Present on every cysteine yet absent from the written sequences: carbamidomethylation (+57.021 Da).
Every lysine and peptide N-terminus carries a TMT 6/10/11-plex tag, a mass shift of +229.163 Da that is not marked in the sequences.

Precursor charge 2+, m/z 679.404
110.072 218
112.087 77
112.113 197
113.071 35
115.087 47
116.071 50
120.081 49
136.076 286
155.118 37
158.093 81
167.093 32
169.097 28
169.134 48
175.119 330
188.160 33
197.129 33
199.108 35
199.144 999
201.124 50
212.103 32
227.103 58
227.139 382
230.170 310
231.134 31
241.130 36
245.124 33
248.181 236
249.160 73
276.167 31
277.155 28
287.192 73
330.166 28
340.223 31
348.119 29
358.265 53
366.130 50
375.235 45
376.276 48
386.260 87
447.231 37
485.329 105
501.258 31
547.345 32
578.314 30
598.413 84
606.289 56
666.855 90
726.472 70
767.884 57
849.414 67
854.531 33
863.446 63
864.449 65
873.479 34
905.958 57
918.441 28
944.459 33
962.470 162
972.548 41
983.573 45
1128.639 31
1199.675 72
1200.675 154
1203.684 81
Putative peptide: GVVLQQELSR
Confidence in the match: 99%
Lower-ranked matches: none in contention
Mods: only the fixed ones; Theoretical neutral mass: 1356.7928 Da; Intensity explained: 25%; Observed mass: 1356.793 Da
Interpreted peaks: [(112.087, "imm R-17"), (158.093, "y(1)-17"), (175.119, "y(1)"), (230.170, "intact tag"), (245.124, "y(2)-17"), (287.192, "b(1)"), (358.265, "a(2)"), (375.235, "y(3)"), (386.260, "b(2)"), (485.329, "b(3)"), (598.413, "b(4)"), (726.472, "b(5)"), (854.531, "b(6)"), (873.479, "y(7)"), (972.548, "y(8)"), (983.573, "b(7)")]

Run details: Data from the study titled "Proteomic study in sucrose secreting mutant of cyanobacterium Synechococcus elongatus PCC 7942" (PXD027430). This one is from Synechococcus elongatus PCC 7942 = FACHB-805. Protein pellets digested with trypsin in ammonium bicarbonate/trifluoroethanol after TCEP/iodoacetamide; C18 StageTip cleanup; TMT labelling, pooled, SepPak cleanup; nanoLC C18 125 min gradient; Q Exactive HF-X, top-10 HCD. Sample details: strain: PCC 7942. Proteins were cut into peptides with trypsin.